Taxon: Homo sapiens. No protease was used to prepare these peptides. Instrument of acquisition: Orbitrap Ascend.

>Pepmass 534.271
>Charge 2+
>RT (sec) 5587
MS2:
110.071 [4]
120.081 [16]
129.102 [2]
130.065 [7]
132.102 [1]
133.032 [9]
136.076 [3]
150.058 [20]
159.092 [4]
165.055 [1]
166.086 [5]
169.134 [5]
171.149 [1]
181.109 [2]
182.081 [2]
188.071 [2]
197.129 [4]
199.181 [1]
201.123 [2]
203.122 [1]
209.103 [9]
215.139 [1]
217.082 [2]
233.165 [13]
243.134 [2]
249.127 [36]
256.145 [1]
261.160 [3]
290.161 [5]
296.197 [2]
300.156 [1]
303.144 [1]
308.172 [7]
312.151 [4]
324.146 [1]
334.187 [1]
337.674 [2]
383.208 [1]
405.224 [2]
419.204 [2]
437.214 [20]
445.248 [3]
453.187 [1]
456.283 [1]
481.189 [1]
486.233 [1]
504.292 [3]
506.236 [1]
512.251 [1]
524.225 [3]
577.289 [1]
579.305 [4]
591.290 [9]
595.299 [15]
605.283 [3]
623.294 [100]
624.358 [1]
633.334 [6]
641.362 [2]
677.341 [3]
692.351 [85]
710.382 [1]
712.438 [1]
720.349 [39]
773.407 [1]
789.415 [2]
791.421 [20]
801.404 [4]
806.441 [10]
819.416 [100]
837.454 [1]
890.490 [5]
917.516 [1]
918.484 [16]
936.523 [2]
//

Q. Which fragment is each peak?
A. 150.058: y1, 249.127: y2, 445.248: y4, 209.103: b2, 308.172: b3, 437.214: b4, 623.294: b5, 312.151: b5++, 720.349: b6, 819.416: b7, 918.484: b8, 290.161: b3-H2O, 419.204: b4-H2O, 605.283: b5-H2O, 303.144: b5-H2O++, 801.404: b7-H2O, 181.109: a2, 595.299: a5, 692.351: a6, 791.421: a7, 890.490: a8, 169.134: internal-PV-CO, 197.129: internal-PV, 296.197: internal-PVV, 300.156: internal-AVE, 383.208: internal-WPV, 486.233: internal-AVEW, 512.251: internal-VEWP, 110.071: H immonium, 159.092: W immonium

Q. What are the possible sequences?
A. HAVEWPVVM
Assignment confidence: 99%

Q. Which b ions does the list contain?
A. b2, b3, b4, b5, b6, b7 and b8.

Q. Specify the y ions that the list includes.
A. y1, y2 and y4.

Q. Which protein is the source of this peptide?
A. Serine/threonine-protein kinase ATR (ATR, Q13535), residues 167 to 175.